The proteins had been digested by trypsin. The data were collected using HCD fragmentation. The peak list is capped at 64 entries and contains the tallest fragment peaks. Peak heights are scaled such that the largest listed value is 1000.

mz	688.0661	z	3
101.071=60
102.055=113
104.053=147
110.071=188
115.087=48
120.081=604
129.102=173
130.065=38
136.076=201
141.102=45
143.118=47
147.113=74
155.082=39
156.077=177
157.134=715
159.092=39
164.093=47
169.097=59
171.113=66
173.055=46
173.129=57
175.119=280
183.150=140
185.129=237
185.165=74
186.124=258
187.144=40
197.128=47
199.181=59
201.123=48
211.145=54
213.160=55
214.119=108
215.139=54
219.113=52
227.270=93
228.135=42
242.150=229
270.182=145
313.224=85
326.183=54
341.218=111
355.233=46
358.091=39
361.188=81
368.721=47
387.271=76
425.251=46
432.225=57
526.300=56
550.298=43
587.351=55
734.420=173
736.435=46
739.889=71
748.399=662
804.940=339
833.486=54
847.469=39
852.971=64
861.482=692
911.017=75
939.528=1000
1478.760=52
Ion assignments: -
Leading candidate: unassigned